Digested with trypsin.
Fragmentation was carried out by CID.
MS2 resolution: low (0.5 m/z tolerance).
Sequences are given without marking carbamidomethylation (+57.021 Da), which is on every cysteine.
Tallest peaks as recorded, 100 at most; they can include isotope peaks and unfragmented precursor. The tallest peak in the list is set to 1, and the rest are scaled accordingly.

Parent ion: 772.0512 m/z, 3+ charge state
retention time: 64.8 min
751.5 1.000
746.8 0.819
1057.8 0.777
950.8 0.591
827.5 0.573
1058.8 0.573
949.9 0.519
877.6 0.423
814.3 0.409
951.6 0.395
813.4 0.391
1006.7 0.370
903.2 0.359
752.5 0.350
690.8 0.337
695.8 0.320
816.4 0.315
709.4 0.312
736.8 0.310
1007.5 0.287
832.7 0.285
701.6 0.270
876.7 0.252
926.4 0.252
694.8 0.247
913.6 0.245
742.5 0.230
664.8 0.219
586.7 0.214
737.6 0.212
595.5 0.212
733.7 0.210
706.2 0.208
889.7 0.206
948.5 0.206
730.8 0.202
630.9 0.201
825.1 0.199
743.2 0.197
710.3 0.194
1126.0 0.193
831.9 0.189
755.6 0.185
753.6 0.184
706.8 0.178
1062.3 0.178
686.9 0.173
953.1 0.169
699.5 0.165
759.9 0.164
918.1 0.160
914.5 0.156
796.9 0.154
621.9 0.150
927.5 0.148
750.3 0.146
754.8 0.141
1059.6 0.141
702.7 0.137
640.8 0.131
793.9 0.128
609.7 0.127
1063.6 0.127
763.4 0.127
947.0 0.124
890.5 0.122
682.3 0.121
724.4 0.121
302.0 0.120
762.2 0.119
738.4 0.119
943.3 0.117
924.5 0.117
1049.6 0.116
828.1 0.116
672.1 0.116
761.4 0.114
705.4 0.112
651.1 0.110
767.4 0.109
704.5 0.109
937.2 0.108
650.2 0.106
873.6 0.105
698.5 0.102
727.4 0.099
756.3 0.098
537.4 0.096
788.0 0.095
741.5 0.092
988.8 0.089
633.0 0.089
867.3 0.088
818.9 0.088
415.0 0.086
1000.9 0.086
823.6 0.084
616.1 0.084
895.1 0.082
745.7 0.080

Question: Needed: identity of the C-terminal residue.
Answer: Lysine [K].

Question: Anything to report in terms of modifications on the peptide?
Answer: Nope.

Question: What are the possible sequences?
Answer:
1. SITLFVQEDRAQLYIDCDK: 0.99

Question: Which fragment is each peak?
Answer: b3 (302.0), y4 (537.4), b10++ (595.5), b11++ (630.9), y5 (650.2), b13++ (751.5), y12++ (763.4), y6 (813.4), y13++ (827.5), b15++ (889.7), y7 (926.4), y7 isotope (927.5), b16++ (947.0), y15++ (950.8), y17++ (1057.8)

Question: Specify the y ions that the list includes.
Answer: y4, y5, y6, y7, y12, y13, y15 and y17.

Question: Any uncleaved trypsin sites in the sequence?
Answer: 1 altogether: after R10.

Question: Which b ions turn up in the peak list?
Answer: b3, b10, b11, b13, b15 and b16.

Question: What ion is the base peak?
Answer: The peak at m/z 751.5 belongs to b13++, i.e. the first 13 residues (SITLFVQEDRAQL), charge 2+.